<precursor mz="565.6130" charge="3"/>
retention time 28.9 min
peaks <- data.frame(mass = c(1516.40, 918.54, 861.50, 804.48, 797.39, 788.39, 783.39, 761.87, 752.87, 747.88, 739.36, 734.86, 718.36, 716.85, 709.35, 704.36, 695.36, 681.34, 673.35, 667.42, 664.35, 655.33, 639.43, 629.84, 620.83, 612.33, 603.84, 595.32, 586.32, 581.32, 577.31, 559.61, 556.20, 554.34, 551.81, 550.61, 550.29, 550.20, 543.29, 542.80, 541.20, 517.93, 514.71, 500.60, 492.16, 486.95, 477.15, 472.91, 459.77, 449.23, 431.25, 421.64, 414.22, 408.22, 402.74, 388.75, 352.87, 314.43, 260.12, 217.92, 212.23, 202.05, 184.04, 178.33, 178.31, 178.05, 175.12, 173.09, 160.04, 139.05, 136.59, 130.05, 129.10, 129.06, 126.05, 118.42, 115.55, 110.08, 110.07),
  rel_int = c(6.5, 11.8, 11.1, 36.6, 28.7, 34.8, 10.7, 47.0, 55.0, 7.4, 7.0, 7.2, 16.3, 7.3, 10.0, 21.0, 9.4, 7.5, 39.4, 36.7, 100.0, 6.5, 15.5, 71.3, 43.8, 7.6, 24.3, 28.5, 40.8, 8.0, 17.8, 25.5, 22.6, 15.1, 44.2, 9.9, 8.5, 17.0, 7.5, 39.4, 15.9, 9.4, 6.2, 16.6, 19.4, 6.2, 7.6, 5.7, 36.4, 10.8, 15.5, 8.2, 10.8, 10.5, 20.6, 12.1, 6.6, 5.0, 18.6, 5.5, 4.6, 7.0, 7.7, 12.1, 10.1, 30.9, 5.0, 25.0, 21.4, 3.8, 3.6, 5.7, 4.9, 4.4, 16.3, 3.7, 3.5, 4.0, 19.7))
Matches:
  RVLGQLHGGPSSC[+125.0477]SAT (prob. 0.99)
Elemental formula: C70H115N23O24S
Precursor mass error: -2.0 ppm
Explained intensity: 39%
Specificity: one end was not made by the enzyme
Order not shown by the fragments: R1-Q5, P10-S11
Peak annotations: y10 2+ = 514.71, b5 = 554.34, b6 = 667.42, b7 = 804.48, b7 2+ = 402.74, b8 = 861.50, b8 2+ = 431.25, b9 2+ = 459.77, b11 2+ = 551.81, b12 2+ = 595.32, b13 2+ = 709.35, b14 2+ = 752.87, b15 2+ = 788.39, y2-H2O = 173.09, y3-H2O = 260.12, b11-H2O 2+ = 542.80, b11-NH3 2+ = 543.29, b12-H2O 2+ = 586.32, a6 = 639.43, precursor-H2O 3+ = 559.61, Imm-H = 110.07

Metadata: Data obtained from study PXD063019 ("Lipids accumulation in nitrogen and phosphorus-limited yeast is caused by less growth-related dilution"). Species in the dataset: Yarrowia lipolytica and Rhodotorula toruloides. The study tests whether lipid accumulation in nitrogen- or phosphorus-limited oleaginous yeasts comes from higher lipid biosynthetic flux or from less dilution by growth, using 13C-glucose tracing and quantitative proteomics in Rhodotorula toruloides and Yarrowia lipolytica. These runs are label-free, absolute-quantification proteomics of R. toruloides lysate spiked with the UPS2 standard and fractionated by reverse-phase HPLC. Sample details: strain: IFO0880; material: cells; method: label-free data-dependent acquisition, Orbitrap Fusion Lumos. Digest: trypsin. Fragment ions were generated by HCD.